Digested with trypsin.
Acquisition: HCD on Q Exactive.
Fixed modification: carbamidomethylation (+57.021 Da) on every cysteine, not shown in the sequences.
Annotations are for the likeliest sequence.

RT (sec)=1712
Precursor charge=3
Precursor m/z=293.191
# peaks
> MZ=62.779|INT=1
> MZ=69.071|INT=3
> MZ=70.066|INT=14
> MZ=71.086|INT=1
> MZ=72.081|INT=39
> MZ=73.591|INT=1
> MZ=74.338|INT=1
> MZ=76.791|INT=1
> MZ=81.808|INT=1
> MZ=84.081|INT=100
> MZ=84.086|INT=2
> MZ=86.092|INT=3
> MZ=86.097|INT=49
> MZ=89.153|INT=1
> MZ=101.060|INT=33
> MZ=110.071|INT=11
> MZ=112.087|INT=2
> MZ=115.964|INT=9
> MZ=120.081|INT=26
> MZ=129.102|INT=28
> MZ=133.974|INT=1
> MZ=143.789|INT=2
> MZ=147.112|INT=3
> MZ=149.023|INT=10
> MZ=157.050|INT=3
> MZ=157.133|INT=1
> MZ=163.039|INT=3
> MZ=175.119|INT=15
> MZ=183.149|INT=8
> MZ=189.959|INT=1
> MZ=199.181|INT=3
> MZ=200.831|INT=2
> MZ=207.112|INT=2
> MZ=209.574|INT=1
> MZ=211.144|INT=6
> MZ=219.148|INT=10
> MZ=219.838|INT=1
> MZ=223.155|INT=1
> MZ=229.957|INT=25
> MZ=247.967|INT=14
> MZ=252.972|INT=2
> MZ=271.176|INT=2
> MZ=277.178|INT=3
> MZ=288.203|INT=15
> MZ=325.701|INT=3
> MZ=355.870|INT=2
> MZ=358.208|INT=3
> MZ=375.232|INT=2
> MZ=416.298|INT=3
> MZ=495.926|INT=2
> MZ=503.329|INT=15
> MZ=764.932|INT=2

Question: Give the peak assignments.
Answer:
  175.119 y1
  288.203 y2
  416.298 y3
  503.329 y4
  325.701 y5(2+)
  271.176 y2-NH3
  211.144 b2-NH3
  358.208 b3-NH3
  72.081 imm. V
  84.081 imm. K-NH3
  86.097 imm. L/I
  112.087 imm. R-NH3
  120.081 imm. F

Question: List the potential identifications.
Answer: KVFSKLR
Confidence: 99%

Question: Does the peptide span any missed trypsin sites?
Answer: 2 altogether: after K1 and K5.

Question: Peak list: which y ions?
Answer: y1, y2, y3, y4 and y5.